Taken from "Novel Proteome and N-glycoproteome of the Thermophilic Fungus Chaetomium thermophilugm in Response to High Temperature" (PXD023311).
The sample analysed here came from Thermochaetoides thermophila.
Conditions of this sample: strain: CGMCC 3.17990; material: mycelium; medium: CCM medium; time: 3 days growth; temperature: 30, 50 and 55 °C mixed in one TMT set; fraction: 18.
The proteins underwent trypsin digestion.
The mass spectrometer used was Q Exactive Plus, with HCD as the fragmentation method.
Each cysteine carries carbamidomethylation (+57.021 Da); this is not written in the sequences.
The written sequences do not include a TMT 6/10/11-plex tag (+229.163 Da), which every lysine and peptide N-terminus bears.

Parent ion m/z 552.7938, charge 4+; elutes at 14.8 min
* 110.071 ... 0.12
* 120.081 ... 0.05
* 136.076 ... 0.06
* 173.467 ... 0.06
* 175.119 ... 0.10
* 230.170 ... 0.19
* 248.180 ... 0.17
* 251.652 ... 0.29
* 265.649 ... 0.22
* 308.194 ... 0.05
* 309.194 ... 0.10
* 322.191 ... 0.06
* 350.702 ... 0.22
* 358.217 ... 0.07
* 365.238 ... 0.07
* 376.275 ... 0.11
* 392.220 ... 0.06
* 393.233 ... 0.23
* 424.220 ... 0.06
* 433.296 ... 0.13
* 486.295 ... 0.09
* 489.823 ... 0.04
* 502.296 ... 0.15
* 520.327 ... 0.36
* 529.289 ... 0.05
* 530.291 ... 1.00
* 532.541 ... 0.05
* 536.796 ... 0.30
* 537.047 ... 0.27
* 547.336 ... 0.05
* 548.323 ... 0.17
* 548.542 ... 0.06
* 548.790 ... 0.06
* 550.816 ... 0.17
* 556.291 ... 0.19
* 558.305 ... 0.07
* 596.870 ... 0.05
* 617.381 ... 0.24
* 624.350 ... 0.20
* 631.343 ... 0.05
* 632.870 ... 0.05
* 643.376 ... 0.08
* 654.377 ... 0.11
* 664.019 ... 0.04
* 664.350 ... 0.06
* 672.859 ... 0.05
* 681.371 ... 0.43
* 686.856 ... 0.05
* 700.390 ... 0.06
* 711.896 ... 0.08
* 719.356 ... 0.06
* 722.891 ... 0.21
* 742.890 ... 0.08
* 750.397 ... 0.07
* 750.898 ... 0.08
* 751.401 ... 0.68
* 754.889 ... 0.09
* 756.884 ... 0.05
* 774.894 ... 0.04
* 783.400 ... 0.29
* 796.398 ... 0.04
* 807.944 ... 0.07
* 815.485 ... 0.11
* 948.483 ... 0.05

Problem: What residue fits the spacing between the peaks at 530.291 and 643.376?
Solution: Delta = 113.085; match: leucine or isoleucine (L/I) (residue mass 113.084).

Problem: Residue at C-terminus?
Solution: Lysine, i.e. K.

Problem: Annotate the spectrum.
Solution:
* 110.071 = H immonium
* 120.081 = F immonium
* 136.076 = Y immonium
* 230.170 = whole tag
* 265.649 = b2^2
* 309.194 = y4^2
* 322.191 = b3^2
* 350.702 = b4^2
* 365.238 = a1
* 376.275 = y1
* 393.233 = b1
* 424.220 = b5^2
* 433.296 = y2
* 486.295 = y7^2
* 502.296 = a2
* 520.327 = y3
* 530.291 = b2
* 536.796 = parent-CH4SO^4
* 537.047 = parent-CH4SO^4 M+1
* 548.542 = parent-NH3^4
* 548.790 = parent-NH3^4 M+1
* 550.816 = y8^2
* 617.381 = y4
* 624.350 = y9^2
* 643.376 = b3
* 672.859 = y10-NH3^2
* 681.371 = y10^2
* 722.891 = y11-CH4SO^2
* 751.401 = y12-CH4SO^2
* 754.889 = y11^2
* 774.894 = y12-NH3^2
* 783.400 = y12^2
* 796.398 = b11^2
* 815.485 = y6

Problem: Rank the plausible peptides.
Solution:
  YHLGM(ox)NFERPTPSGK (0.99)

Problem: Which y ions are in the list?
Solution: y1, y2, y3, y4, y6, y7, y8, y9, y10, y11 and y12.

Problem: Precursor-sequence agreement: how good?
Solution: The calculated value is m/z 552.7964, and the resulting error is -4.6 ppm.